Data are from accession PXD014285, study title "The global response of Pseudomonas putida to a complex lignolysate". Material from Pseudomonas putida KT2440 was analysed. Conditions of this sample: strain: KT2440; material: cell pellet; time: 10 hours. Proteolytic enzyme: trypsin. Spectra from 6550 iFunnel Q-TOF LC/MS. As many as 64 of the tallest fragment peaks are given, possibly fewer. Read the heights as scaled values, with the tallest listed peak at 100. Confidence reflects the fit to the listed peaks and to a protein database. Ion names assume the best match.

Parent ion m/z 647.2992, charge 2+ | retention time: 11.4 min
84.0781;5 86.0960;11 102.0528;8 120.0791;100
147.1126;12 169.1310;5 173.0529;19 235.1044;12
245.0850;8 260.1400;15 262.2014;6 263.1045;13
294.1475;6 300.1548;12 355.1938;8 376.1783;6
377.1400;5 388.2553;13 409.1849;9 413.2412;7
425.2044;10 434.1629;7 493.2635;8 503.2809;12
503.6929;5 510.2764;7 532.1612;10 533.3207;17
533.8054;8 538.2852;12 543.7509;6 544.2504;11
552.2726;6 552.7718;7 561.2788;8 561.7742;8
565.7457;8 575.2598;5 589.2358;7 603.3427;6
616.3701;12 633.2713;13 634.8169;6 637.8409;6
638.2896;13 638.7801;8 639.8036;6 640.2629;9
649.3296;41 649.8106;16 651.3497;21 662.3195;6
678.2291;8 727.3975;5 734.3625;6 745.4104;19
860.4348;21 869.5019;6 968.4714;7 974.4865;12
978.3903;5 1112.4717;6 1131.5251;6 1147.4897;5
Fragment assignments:
147.11 y(1)
388.26 y(4)
503.28 y(5)
616.37 y(6)
745.41 y(7)
860.43 y(8)
974.49 y(9)
561.28 y(10)++
173.05 b(2)
434.16 b(4)
678.23 b(6)
1147.49 b(11)
727.40 y(7)-H2O
552.27 y(10)-H2O++
552.77 y(10)-NH3++
532.16 b(5)-NH3
638.29 parent-H2O++
638.78 parent-NH3++
263.10 int DF
300.15 int IDA
86.10 imm(L/I)
120.08 imm(F)
Peptide candidates:
- GDFNDEIDAGLK (prob. 50%)
- GDFNDEIDAGIK (prob. 50%)